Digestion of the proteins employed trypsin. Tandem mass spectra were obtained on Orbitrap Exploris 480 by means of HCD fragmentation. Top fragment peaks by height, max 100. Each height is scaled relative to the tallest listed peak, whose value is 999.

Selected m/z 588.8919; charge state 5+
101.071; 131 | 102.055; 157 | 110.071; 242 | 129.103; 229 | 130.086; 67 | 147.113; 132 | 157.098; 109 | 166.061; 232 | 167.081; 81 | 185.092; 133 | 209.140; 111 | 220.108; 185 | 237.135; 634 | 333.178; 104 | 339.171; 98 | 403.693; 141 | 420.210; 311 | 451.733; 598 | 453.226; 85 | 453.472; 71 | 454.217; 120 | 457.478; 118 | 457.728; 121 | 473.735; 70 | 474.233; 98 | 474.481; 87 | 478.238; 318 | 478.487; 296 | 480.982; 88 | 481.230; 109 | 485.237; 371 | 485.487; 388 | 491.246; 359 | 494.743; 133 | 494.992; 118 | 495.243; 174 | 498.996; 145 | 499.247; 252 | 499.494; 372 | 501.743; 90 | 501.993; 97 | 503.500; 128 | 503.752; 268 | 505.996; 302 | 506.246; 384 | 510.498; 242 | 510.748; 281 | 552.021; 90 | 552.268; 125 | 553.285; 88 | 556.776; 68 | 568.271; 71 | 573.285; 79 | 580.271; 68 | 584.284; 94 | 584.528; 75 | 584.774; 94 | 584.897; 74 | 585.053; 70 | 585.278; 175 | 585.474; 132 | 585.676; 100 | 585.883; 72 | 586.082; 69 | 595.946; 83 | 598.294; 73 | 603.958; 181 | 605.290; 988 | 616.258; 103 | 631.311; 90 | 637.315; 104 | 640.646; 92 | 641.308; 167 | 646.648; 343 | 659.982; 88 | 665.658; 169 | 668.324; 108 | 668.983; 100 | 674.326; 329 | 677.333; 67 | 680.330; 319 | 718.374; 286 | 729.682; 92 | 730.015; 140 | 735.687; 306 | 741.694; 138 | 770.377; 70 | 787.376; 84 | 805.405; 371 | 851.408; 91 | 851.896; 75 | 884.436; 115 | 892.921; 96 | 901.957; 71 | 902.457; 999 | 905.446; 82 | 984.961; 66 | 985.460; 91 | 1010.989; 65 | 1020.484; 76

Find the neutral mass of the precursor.
First m/z − 1.00728, then × 5: 2939.423 Da.

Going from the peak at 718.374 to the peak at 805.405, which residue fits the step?
Spacing 87.031 -> serine (S), residue mass 87.032.

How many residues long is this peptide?
It contains 27 residues.

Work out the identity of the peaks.
147.113 y1, 333.178 y3, 420.210 y4, 491.246 y5, 605.290 y6, 718.374 y7, 805.405 y8, 902.457 y9, 451.733 y9++, 237.135 b2, 677.333 b6, 339.171 b6++, 403.693 b7++, 454.217 b8++, 503.752 b9++, 553.285 b10++, 603.958 b16+++, 646.648 b17+++, 680.330 b18+++, 741.694 b20+++, 129.103 y1-H2O, 130.086 y1-NH3, 494.743 b9-H2O++, 1010.989 b18-H2O++, 209.140 a2, 157.098 internal PS-CO, 167.081 internal PS-H2O, 185.092 internal PS, 101.071 immonium Q, 102.055 immonium E, 110.071 immonium H

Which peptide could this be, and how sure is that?
#1 VHTTTHETVVTTHNHNQTPSINASGEK: very high, 99%

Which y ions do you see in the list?
y1, y3, y4, y5, y6, y7, y8 and y9.